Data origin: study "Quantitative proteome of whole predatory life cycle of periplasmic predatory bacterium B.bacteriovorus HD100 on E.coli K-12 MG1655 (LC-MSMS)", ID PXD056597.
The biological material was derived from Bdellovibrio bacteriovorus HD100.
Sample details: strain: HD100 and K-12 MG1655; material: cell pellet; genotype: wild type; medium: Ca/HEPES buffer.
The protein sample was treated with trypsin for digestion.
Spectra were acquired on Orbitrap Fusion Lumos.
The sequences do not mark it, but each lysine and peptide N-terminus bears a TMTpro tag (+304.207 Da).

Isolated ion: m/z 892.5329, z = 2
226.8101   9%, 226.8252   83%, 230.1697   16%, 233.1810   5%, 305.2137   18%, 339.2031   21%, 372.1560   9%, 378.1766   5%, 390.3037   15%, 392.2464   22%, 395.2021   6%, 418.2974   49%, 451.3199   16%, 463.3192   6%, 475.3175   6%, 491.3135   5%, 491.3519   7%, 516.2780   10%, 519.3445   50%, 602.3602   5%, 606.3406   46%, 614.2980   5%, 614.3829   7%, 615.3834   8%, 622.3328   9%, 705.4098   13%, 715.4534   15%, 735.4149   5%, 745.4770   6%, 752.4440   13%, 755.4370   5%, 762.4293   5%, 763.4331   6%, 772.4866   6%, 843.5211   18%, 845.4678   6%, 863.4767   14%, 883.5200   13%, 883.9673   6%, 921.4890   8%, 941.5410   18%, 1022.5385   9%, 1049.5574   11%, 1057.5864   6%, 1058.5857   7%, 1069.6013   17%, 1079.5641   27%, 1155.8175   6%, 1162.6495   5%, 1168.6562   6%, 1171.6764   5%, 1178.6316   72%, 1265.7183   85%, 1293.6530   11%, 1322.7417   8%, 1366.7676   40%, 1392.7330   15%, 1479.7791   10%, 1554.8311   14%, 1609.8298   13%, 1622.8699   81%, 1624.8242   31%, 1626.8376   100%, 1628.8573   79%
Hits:
- LTPVGAPELVGSALR: 99%
Molecular formula: C74[13C]7H139N19[15N]2O23
Theoretical neutral mass: 1783.0528 Da
Mass error: -0.9 ppm
Intensity explained: 26%
Bond coverage: 6 of 14
Protein match: Uncharacterized protein (Bd3026, Q6MIW9)
Residues: 1377-1391
Observed mass: 1783.051 Da
Stretches of unproven order: V4-G5, P7-L9, V10-R15
Annotation:
  305.21 whole tag
  390.30 a1
  418.30 b1
  491.35 a2
  519.34 b2
  602.36 y6
  772.49 b5
  843.52 b6
  883.52 precursor-H2O²⁺
  941.54 y9
  1168.66 y12
  1265.72 y13
  1366.77 y14
Likely co-fragmented peptide: SVDVGTWIAGVGYR, charge 2, m/z 892.49; its peaks: y3 395.20, b2 491.31, b3 606.34, y6 622.33, b4 705.41, y7 735.41, b5 762.43, b6 863.48, y8 921.49, y9 1022.54, b7 1049.56, y10 1079.56, y11 1178.63, y12 1293.65